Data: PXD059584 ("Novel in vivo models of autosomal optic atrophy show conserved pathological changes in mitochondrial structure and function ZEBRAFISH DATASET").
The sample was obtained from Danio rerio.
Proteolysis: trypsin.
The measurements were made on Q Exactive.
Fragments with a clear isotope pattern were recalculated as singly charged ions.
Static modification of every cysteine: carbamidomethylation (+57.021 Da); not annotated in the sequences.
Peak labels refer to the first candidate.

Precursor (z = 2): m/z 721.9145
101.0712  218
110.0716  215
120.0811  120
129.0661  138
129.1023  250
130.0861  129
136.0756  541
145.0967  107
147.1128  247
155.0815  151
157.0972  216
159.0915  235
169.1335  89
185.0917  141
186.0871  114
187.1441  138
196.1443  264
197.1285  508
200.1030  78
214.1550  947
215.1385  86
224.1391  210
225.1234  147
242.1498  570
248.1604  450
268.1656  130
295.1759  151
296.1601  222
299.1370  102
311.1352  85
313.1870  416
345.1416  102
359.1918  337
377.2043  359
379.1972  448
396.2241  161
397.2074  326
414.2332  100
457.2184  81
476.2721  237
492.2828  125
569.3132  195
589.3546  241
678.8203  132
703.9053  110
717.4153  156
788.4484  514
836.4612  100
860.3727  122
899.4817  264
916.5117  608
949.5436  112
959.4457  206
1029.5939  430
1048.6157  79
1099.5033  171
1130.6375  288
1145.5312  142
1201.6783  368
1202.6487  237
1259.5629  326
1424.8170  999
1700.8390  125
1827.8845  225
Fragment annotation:
147.1128 → y1 +K
248.1604 → y2 +T
377.2043 → y3 +E
476.2721 → y4 +V
589.3546 → y5 +L
717.4153 → y6 +Q
788.4484 → y7 +A
916.5117 → y8 +Q
1029.5939 → y9 +L
1130.6375 → y10 +T
1201.6783 → y11 +A
242.1498 → b2 +QL
313.1870 → b3 +A
414.2332 → b4 +T
129.1023 → y1-H2O
130.0861 → y1-NH3
359.1918 → y3-H2O
899.4817 → y8-NH3
224.1391 → b2-H2O
225.1234 → b2-NH3
295.1759 → b3-H2O
296.1601 → b3-NH3
396.2241 → b4-H2O
397.2074 → b4-NH3
836.4612 → b8-H2O
949.5436 → b9-H2O
1048.6157 → b10-H2O
101.0712 → a1
214.1550 → a2
187.1441 → internal-TL-CO
197.1285 → internal-TL-H2O
200.1030 → internal-QA
215.1385 → internal-TL
Candidate peptides:
1. QLATLQAQLVETK | very high, 99%
Calculated mass: 1441.8140 Da | Matched intensity: 60% | Bond coverage: 11 of 12 | From protein: Myosin-10 isoform X1 (myh10, A0A8M3BA62) | Precursor neutral mass: 1441.814 Da